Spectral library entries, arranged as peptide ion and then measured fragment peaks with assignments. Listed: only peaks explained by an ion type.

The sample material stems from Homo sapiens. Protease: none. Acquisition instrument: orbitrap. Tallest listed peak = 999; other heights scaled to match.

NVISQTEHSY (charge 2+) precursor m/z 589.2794
86.0971 181 imm(L/I)
87.0557 10 a1
102.0556 19 imm(E)
110.0718 77 imm(H)
136.0760 125 imm(Y)
182.0817 14 y1
186.1238 999 a2
201.1230 45 int IS
214.1190 433 b2
216.0985 11 int SQ
225.0983 44 int HS
267.1081 14 int EH
269.1129 15 y2
327.2022 65 b3
350.1469 12 int TEH-18
368.1582 20 int TEH
388.1614 75 y3-18
406.1721 194 y3
517.2052 20 y4-18
535.2139 31 y4
636.2627 82 y5
747.3005 58 y6-17
764.3146 15 y6
833.3400 31 y7-18
851.3512 283 y7
946.4257 54 y8-18
964.4391 356 y8
Est. probability: 99%

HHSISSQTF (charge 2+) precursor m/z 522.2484
84.0452 258 imm(Q-17)
86.0970 277 imm(L/I)
101.0714 306 imm(Q)
110.0716 440 imm(H)
120.0811 776 imm(F)
166.0865 999 y1
201.1239 118 int SI
225.0982 75 int HS
247.1307 63 a2
249.1234 176 y2-18
267.1343 745 y2
275.1254 971 b2
281.6404 78 b5^2
316.1516 54 b6-18^2
338.1837 55 int HSI
362.1564 125 b3
425.2140 50 int HSIS
457.2315 220 b4-18
475.2388 250 b4
544.2657 249 b5-18
562.2722 203 b5
631.2970 322 b6-18
649.3093 145 b6
759.3560 281 b7-18
777.3612 345 b7
860.4041 181 b8-18
Est. probability: 99%

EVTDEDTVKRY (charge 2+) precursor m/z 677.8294
201.1234 787 a2
211.1082 133 b2-18
217.0814 122 int TD
229.1194 171 b2
245.0764 24 int DE
312.1524 68 b3-18
338.1824 130 y2
346.1254 32 int TDE
466.2752 129 y3
565.3485 42 y4
587.2826 33 b10^2
666.3937 207 y5
669.3236 67 prec-17^2
781.4196 274 y6
910.4681 211 y7
1025.4948 204 y8
1126.5350 999 y9
Est. probability: 99%

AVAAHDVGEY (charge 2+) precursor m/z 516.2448
72.0817 803 imm(V)
84.0450 93 imm(E-18)
102.0556 270 imm(E)
110.0718 249 imm(H)
136.0758 669 imm(Y)
143.1185 999 a2
171.1130 322 b2
182.0819 974 y1
280.1416 79 int AAH
293.1143 111 y2-18
324.1312 57 int AHD
395.1668 280 int AAHD
422.2510 54 a5
450.2458 66 b5
565.2720 175 b6
664.3452 146 b7
701.2874 36 y6-18
721.3619 133 b8
850.4070 153 b9
861.3759 96 y8
Est. probability: 99%

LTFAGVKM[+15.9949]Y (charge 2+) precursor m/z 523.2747
74.0601 70 imm(T)
84.0814 148 imm(K-17)
86.0974 999 imm(L/I)
104.0534 32 imm(M)
120.0813 971 imm(F)
136.0757 364 imm(Y)
182.0817 98 y1
187.1443 535 a2
191.1177 147 int FA-28
197.1292 157 b2-18
215.1392 369 b2
219.1131 124 int FA
221.1282 91 int TF-28
228.1725 25 int VK
249.1237 56 int TF
265.1175 38 y2-64
276.1361 102 int KM[+15.9949]
285.1931 86 int GVK
329.1164 199 y2
344.1980 166 b3-18
356.2282 40 int AGVK
375.2063 95 int VKM[+15.9949]
393.2141 90 y3-64
432.2313 30 int GVKM[+15.9949]
457.2120 298 y3
549.3053 94 y5-64
556.2786 34 y4
613.3030 288 y5
620.3412 74 y6-64
684.3383 288 y6
767.4047 117 y7-64
831.4039 207 y7
868.4537 35 y8-64
932.4594 29 y8
Est. probability: 99%

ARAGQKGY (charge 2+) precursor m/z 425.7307
84.0452 49 imm(Q-17)
84.0817 649 imm(K-17)
101.0716 47 imm(Q)
129.0668 38 int AG
136.0759 508 imm(Y)
182.0815 563 y1
186.1241 39 int KG
211.1196 377 b2-17
228.1460 186 b2
239.1032 615 y2
298.1696 141 b6-17^2
299.1837 44 b3
306.6842 39 b6^2
326.6821 82 b7-17^2
350.1759 35 y3-17
356.2041 348 b4
367.1993 196 y3
417.2181 117 prec-17^2
456.2676 326 a5
467.2397 72 b5-17
484.2625 999 b5
612.3597 727 b6
623.3169 68 y6
651.3768 582 b7-18
669.3840 474 b7
Est. probability: 99%